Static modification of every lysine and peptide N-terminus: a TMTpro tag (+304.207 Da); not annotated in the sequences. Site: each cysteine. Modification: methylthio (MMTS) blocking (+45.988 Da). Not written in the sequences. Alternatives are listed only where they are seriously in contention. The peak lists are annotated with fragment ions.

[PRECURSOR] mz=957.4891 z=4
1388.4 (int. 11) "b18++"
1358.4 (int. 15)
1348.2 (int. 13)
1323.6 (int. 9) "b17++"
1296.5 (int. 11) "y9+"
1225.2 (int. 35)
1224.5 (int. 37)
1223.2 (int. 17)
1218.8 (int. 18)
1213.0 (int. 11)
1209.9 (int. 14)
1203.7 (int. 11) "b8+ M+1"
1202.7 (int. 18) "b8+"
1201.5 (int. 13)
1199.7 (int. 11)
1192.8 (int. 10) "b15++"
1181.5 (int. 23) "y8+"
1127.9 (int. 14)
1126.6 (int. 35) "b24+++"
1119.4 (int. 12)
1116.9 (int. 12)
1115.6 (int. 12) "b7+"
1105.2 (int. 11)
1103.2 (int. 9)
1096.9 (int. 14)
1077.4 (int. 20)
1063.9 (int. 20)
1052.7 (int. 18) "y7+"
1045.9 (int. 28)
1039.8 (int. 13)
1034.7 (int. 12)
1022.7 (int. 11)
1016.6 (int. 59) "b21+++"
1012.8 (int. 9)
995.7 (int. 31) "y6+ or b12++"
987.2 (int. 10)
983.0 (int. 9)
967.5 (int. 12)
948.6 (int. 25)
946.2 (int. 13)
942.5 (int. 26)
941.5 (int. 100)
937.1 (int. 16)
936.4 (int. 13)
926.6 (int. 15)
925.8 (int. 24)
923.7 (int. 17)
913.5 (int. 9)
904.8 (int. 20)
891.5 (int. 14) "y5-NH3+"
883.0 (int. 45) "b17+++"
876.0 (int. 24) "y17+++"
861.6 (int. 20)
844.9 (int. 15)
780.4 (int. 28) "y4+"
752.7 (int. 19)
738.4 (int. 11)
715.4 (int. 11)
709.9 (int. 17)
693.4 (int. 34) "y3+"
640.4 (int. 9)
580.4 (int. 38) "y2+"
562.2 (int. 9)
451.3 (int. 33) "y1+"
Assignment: TTSFFLNSPEKEHQEM(ox)DEGSQSLEK
How sure: 0.99
Runners-up: none in contention
Mods: oxidation on M16
Formula: C147[13C]21H263N35[15N]6O57S
Bonds covered: 10 of 24
Taxon: Homo sapiens
Precursor neutral mass: 3825.927 Da

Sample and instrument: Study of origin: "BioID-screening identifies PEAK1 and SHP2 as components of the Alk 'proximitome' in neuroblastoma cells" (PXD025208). The sample was sourced from Homo sapiens. Sample conditions: strain: neuroblastoma cell line expressing inducible ALK-BirA*; material: cells; extract: streptavidin pull-down of biotinylated proteins. Digestion enzyme: trypsin. Fragment spectra were generated by CID and measured on Orbitrap Fusion Lumos. The fragment scans are low resolution (about ±0.5 m/z).